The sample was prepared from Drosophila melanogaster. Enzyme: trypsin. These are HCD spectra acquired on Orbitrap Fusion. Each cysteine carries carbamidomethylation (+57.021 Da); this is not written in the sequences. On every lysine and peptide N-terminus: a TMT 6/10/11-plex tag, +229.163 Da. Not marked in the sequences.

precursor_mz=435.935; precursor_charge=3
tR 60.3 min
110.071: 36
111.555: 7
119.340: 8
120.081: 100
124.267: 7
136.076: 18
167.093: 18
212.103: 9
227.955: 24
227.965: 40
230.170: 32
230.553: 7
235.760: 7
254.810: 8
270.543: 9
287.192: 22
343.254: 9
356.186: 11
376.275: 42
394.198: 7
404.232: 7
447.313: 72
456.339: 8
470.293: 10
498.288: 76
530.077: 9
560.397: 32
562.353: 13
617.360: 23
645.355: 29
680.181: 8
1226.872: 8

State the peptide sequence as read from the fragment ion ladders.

The precursor is at m/z 435.935, its charge is 3+, and its neutral mass is 1304.783 Da.

y series (read from the C-terminus; start 19.018, water plus a proton):
y1 376.275: +357.257 = K(+229.16)
y2 447.313: +71.038 = A
y3 560.397: +113.084 = L/I
What is left from the last y ion to MH+: 745.39 = an unresolved gap

Reading from the N-terminal end, the b series starts at a proton (1.007):
b1 287.192: +286.185 = G with the terminal +229.16
b3 498.288: +211.096 = maybe N + P; order not shown
b4 645.355: +147.067 = F

Across the two ladders, b 645.355 to the complement of y 560.397: 101.05 = T

So far the sequence reads G[211.096 Da]FTLAK, with masses in place of the unread parts. L is written for L/I.

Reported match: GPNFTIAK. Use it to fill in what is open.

The gap of 211.096 is PN, calculated 211.096.
The whole peptide comes to 1304.786 Da, against 1304.783 measured.

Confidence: very strong
Fragment ions:
| m/z | ion |
|---|---|
| 120.081 | imm F |
| 212.103 | int. PN |
| 230.170 | tag ion |
| 287.192 | b1 |
| 376.275 | y1 |
| 447.313 | y2 |
| 470.293 | a3 |
| 498.288 | b3 |
| 560.397 | y3 |
| 617.360 | a4 |
| 645.355 | b4 |